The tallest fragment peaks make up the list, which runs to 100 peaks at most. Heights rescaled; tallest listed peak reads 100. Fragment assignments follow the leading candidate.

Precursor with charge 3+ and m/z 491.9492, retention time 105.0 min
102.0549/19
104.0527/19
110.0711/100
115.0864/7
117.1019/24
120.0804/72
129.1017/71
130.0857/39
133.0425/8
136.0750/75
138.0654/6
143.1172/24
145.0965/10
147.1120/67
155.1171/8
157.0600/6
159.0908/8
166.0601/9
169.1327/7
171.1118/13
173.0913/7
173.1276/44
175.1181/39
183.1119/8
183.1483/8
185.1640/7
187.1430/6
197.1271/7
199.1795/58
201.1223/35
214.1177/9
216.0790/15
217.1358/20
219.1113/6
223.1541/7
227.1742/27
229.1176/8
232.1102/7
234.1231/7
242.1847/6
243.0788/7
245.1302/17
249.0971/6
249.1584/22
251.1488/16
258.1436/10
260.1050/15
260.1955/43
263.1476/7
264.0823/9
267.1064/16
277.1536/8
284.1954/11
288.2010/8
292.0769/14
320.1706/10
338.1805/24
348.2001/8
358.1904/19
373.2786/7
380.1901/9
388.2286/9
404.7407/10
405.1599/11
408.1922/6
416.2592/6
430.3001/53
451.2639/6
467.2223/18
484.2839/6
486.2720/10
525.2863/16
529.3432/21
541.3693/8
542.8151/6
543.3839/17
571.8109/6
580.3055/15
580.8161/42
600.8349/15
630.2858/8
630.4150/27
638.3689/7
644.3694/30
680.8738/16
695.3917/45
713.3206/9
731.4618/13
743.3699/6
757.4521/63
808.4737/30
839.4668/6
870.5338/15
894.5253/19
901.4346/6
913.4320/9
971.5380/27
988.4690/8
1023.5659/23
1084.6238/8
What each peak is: 147.1120 y1, 260.1955 y2, 373.2786 y3, 187.1430 y3++, 430.3001 y4, 543.3839 y5, 630.4150 y6, 731.4618 y7, 894.5253 y8, 1023.5659 y9, 580.8161 y10++, 680.8738 y12++, 201.1223 b2, 451.2639 b4, 580.3055 b5, 743.3699 b6, 129.1017 y1-H2O, 130.0857 y1-NH3, 242.1847 y2-H2O, 571.8109 y10-H2O++, 183.1119 b2-H2O, 913.4320 b8-H2O, 173.1276 a2, 486.2720 parent-NH3+++, 258.1436 SIG internal, 284.1954 IGL internal, 320.1706 SLH-H2O internal, 338.1805 SLH internal, 380.1901 LHE internal, 467.2223 SLHE internal, 102.0549 Imm-E, 110.0711 Imm-H, 136.0750 Imm-Y
Call: LSLHEYTSIGLLK, probability 99%
PTMs: none
Elemental formula: C68H112N16O20
Precursor error: +1.3 ppm
Cleavages seen: 12 of 12
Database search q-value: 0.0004
Residues the ladder does not order: none

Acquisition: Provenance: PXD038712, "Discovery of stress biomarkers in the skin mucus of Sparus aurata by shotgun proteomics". The sample was sourced from Sparus aurata. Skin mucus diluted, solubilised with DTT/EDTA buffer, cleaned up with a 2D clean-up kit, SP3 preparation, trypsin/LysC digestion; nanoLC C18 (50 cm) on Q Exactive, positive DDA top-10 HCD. Conditions of this sample: material: skin mucus; treatment: hypoxia. The sample was digested using trypsin. Measurements were performed with Q Exactive as the instrument.